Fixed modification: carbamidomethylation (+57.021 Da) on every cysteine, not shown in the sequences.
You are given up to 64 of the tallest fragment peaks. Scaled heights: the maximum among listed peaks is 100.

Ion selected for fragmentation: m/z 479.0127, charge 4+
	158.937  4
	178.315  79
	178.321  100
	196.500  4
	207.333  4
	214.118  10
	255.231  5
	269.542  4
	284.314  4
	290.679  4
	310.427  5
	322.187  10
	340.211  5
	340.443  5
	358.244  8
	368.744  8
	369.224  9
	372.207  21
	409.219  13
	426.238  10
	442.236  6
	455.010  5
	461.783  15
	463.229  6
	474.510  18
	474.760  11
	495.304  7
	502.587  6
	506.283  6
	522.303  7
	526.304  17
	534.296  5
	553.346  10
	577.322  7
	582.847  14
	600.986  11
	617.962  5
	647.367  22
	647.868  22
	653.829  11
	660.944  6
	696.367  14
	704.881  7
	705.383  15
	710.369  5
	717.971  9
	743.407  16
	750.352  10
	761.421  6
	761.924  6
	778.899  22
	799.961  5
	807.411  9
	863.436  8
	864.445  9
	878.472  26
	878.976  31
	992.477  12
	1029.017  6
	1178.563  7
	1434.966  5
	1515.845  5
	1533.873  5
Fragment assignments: 322.19 y2 | 409.22 y3 | 522.30 y4 | 506.28 z4 | 750.35 z6 | 863.44 z7 | 992.48 z8 | 1178.56 z9 | 653.83 z10++ | 710.37 z11++ | 778.90 z12++ | 807.41 z13++ | 426.24 b11+++ | 696.37 b12++ | 358.24 c4 | 495.30 c5 | 368.74 c7++ | 461.78 c8++ | 526.30 c9++ | 582.85 c10++ | 647.37 c11++ | 704.88 c12++ | 761.42 c13++ | 878.47 c15++ | 864.45 z7+H | 474.51 precursor-H2O++++ | 474.76 precursor-NH3++++ | 647.87 c11++ iso1 | 761.92 c13++ iso1 | 878.98 c15++ iso1
Candidates:
1. LGIGHIKWELEDLSFR | 99%
Modified residues: none | Elemental formula: C89H137N23O24 | Precursor error: +0.5 ppm | Share of listed intensity explained: 48% | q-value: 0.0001 | Residues whose order the peaks leave open: L1-I3

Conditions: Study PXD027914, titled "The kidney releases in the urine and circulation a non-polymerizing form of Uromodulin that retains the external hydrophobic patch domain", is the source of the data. The sample: organism: Homo sapiens; method: Orbitrap Fusion Lumos, trypsin digest, EThcD. The proteins had been digested by trypsin. Precursors were fragmented using EThcD.